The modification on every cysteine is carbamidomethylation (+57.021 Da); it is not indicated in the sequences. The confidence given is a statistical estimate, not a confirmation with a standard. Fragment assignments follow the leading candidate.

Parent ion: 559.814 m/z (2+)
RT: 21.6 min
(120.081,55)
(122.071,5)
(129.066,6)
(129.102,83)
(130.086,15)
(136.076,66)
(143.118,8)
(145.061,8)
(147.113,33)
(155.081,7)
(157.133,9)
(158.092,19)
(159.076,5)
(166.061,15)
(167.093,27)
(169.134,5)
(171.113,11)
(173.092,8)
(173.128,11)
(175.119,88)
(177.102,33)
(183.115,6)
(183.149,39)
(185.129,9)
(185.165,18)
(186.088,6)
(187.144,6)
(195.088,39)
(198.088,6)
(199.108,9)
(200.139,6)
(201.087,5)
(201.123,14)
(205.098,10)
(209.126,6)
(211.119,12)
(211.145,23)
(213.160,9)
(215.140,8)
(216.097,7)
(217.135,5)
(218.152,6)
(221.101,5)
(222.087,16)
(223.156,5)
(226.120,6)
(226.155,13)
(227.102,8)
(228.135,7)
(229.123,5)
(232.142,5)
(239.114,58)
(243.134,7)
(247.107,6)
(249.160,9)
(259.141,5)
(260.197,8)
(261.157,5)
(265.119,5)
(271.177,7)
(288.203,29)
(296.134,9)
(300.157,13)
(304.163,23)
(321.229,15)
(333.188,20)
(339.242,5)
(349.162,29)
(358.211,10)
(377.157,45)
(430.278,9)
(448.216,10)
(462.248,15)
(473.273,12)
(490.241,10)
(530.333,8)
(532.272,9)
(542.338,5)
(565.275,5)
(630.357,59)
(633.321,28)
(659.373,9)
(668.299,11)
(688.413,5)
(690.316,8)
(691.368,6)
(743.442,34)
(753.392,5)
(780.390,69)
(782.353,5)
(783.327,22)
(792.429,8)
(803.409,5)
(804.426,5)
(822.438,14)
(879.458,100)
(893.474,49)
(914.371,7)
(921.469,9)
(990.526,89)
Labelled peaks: 175.119 -> y1; 304.163 -> y2; 532.272 -> y4; 633.321 -> y5; 780.390 -> y6; 893.474 -> y7; 990.526 -> y8; 226.155 -> b2; 339.242 -> b3; 158.092 -> y1-NH3; 209.126 -> b2-NH3; 321.229 -> b3-H2O; 358.211 -> int. PLF; 120.081 -> immonium F
Best candidate: KPLFTVEER (confidence 99%)
PTMs: none
Theoretical neutral mass: 1117.6132 Da
Share of listed intensity explained: 27%
Bonds covered: 7 of 8
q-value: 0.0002
Observed mass: 1117.613 Da
Stretches of unproven order: V6-E7

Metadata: For digestion, trypsin was used. Instrument: Q Exactive HF; fragmentation: HCD.